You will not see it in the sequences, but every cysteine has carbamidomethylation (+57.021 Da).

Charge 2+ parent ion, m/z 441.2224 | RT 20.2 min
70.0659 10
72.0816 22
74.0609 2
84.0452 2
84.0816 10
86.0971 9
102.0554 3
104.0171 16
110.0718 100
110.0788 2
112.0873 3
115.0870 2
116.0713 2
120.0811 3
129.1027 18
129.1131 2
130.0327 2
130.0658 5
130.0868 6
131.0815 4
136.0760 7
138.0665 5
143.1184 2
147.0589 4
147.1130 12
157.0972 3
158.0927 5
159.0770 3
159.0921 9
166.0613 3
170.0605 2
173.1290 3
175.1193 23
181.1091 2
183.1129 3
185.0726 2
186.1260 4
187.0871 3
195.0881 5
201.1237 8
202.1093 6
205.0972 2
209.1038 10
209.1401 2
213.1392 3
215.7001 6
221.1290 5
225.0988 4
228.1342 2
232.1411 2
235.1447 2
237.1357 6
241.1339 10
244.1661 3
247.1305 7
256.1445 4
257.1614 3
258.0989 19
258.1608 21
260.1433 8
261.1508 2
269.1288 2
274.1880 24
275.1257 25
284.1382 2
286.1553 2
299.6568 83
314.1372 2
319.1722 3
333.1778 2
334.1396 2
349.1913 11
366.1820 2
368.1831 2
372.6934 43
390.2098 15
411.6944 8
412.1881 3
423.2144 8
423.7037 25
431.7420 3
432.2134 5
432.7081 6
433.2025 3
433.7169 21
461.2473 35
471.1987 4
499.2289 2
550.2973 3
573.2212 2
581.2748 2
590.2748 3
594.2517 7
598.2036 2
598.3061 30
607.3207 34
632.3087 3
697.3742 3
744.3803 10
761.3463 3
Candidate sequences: {"HHGFEVR": "almost certain, 98%"}
Mods: none
Bonds covered: 5 of 6
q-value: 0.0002
Precursor neutral mass: 880.430 Da
Ions assigned:
72.0816: imm V
84.0452: imm E-H2O
102.0554: imm E
110.0718: imm H
112.0873: imm R-NH3
120.0811: imm F
129.1131: imm R
158.0927: y_1-NH3+
175.1193: y_1+
247.1305: a_2+
257.1614: y_2-NH3+
274.1880: y_2+
275.1257: b_2+
314.1372: b_3-H2O+
334.1396: internal GFE
372.6934: y_6++
432.2134: precursor-H2O++
432.7081: precursor-NH3++
471.1987: internal HGFE
550.2973: y_4+
607.3207: y_5+
744.3803: y_6+

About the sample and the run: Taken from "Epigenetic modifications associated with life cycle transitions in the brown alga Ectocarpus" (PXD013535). The material is from Ectocarpus siliculosus. Recorded for this sample: strain: Ec32; material: histones from isolated nuclei; extract: acid-extracted histones, SDS-PAGE gel band, protease digest. Proteins were proteolysed with trypsin. Instrument: Q Exactive HF-X (fragmentation by HCD).